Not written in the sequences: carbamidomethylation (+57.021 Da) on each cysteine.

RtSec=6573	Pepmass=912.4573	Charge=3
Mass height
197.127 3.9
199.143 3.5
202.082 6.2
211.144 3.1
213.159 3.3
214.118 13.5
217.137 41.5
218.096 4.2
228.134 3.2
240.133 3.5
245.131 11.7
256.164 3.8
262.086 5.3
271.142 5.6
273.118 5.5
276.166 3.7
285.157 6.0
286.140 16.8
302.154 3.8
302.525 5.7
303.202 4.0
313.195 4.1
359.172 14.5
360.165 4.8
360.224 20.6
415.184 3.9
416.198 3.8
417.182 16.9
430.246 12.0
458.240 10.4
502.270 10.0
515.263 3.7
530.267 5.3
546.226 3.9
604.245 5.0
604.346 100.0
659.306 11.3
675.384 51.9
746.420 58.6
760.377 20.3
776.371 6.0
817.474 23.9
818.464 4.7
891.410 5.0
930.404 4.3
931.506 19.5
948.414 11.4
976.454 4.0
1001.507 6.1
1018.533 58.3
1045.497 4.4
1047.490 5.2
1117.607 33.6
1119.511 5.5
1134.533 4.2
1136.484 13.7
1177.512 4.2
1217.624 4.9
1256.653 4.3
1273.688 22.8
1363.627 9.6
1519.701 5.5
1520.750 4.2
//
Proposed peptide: MIDGLETGMMGLNVGVVSNAAAPFGGVK
Reliability: secure
Calculated mass: 2734.3492 Da
Explained intensity: 80%
Bond coverage: 18 of 27
Protein match: NAD-dependent succinate-semialdehyde dehydrogenase (NMQ05_14295, A0ACD4B3R4)
Location: 434-461
Observed mass: 2734.350 Da
Stretches of unproven order: M1-I2, T7-M9, M10-G11, L12-N13, N19-A20, P23-F24, G26-K28
Matched peaks:
ion	m/z
y3+	303.202
y4+	360.224
y6+	604.346
y7+	675.384
y8+	746.420
y10+	931.506
y11+	1018.533
y12+	1117.607
y14+	1273.688
b2+	245.131
b3+	360.165
b4+	417.182
b5+	530.267
b6+	659.306
b9+	948.414
b11+	1136.484
b13+	1363.627
b15+	1519.701
y11-NH3+	1001.507
y14-NH3+	1256.653
b9-H2O+	930.404
a2+	217.137
a5+	502.270
internal-VV	199.143
internal-SN	202.082
internal-NV	214.118
internal-LN	228.134
internal-AAP	240.133
internal-VGV	256.164
internal-NVG	271.142
internal-SNA	273.118
internal-GLN	285.157
internal-IDG	286.140
internal-MGL	302.154
internal-PFGG	359.172
internal-DGLE	415.184
internal-MGLN	416.198
internal-PFGGV	458.240

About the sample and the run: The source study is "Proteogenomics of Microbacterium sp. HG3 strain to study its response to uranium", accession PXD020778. This one is from Microbacterium sp. Conditions of this sample: strain: HG3. Cleaved with trypsin. The measurements were made on Q Exactive HF.